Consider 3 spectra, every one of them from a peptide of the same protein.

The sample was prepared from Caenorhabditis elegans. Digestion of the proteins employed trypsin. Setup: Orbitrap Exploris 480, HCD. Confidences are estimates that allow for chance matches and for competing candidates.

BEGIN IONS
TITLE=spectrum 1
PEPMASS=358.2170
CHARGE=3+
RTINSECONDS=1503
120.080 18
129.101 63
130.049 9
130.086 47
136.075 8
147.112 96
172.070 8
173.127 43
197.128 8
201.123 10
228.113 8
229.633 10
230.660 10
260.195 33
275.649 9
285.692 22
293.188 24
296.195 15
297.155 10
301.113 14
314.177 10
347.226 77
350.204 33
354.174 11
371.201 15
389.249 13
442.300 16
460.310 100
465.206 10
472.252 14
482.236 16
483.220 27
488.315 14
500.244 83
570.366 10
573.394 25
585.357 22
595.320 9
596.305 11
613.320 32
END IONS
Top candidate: KANGEILSIK
Conf.: 99%
Fragment matches: 147.112 [y1]; 260.195 [y2]; 347.226 [y3]; 460.310 [y4]; 230.660 [y4^2]; 573.394 [y5]; 314.177 [b3]; 371.201 [b4]; 500.244 [b5]; 613.320 [b6]; 129.101 [y1-18]; 130.086 [y1-17]; 442.300 [y4-18]; 297.155 [b3-17]; 354.174 [b4-17]; 482.236 [b5-18]; 483.220 [b5-17]; 595.320 [b6-18]; 596.305 [b6-17]; 172.070 [int NG]; 173.127 [int LS-28]; 201.123 [int LS]; 301.113 [int NGE]

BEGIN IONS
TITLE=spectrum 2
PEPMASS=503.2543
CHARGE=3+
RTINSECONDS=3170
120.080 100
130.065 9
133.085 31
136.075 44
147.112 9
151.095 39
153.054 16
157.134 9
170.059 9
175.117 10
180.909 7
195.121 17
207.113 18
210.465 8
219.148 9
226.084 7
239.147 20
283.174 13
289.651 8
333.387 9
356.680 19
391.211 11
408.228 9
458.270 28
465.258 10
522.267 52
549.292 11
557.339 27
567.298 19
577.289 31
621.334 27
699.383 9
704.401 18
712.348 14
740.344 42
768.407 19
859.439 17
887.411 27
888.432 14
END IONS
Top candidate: SRFWYFVSM(+15.99)LR
Conf.: 99%
Fragment matches: 175.117 [y1]; 522.267 [y4]; 621.334 [y5]; 768.407 [y6]; 391.211 [b3]; 577.289 [b4]; 740.344 [b5]; 887.411 [b6]; 458.270 [y4-64]; 557.339 [y5-64]; 704.401 [y6-64]; 549.292 [a4]; 712.348 [a5]; 120.080 [imm(F)]; 136.075 [imm(Y)]

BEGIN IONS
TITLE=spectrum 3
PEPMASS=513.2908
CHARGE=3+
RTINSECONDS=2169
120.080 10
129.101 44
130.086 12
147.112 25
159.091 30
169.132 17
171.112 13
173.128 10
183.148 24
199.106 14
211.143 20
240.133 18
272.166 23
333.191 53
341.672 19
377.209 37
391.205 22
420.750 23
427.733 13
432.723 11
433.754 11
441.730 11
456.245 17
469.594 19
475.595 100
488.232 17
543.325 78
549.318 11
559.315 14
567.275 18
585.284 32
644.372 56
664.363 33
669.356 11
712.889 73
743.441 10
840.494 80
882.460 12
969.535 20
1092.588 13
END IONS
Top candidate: IPTEKEPVTPIWK
Conf.: 99%
Fragment matches: 147.112 [y1]; 333.191 [y2]; 543.325 [y4]; 272.166 [y4^2]; 644.372 [y5]; 743.441 [y6]; 840.494 [y7]; 420.750 [y7^2]; 969.535 [y8]; 549.318 [y9^2]; 664.363 [y11^2]; 712.889 [y12^2]; 475.595 [y12^3]; 211.143 [b2]; 1092.588 [b10]; 129.101 [y1-18]; 130.086 [y1-17]; 183.148 [a2]; 171.112 [int PT-28]; 199.106 [int PT]; 456.245 [int PTEK]; 488.232 [int TEKE]; 585.284 [int PTEKE]; 159.091 [imm(W)]

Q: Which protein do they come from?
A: Large ribosomal subunit protein eL20 (rpl-18A, O44480).

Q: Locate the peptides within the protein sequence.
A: IPTEKEPVTPIWK (20-32), SRFWYFVSMLR (45-55), KANGEILSIK (59-68).

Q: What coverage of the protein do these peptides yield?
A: 34 of 180 residues (19%).